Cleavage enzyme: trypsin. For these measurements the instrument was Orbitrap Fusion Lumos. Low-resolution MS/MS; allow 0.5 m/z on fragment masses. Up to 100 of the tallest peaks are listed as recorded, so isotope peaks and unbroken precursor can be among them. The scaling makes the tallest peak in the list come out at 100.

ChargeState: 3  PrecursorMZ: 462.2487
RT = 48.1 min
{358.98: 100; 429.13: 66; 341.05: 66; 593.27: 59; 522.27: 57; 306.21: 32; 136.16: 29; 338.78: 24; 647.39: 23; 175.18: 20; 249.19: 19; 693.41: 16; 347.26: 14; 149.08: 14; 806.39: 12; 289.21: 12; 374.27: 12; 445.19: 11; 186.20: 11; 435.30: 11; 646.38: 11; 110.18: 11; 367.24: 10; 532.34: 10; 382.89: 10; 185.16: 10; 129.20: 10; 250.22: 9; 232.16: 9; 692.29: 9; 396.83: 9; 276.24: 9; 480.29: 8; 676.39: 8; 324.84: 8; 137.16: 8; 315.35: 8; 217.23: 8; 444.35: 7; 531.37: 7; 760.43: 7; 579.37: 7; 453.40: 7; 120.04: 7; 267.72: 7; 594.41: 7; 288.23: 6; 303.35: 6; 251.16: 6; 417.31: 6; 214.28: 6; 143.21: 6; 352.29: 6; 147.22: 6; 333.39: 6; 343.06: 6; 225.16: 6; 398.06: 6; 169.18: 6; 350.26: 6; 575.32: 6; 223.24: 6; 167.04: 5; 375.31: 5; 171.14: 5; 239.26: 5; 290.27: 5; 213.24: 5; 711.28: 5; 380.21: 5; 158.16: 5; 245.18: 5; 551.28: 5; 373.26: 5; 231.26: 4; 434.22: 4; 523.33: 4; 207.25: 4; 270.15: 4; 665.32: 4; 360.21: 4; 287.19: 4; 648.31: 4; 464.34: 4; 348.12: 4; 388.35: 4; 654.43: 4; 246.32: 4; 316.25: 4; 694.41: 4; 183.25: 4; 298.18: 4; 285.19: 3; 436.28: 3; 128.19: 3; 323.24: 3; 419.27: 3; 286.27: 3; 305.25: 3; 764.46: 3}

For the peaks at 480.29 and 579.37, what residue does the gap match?
The match is valine (V): gap 99.08, residue mass 99.07.

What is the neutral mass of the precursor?
First m/z − 1.00728, then × 3: 1383.724 Da.

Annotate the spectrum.
y1 +R (175.18), y2 +M (306.21), y3 +E (435.30), y4 +S (522.27), y5 +A (593.27), y6 +V (692.29), y7 +N (806.39), b3 +KTH (367.24), b4 +L (480.29), b5 +V (579.37), b6 +N (693.41), b7 2+ +V (396.83), y2-NH3 (289.21), y5-H2O (575.32), b3-NH3 (350.26), immonium H (110.18), y3 13C (436.28), y4 13C (523.33), y5 13C (594.41), b6 13C (694.41)

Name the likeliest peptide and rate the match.
KTHLVNVASEMR
Est. probability: 99%

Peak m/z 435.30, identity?
Assignment for m/z 435.30: y3, i.e. the last 3 residues (EMR), charge 1+.

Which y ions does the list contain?
y1, y2, y3, y4, y5, y6 and y7.

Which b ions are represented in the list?
b3, b4, b5, b6 and b7.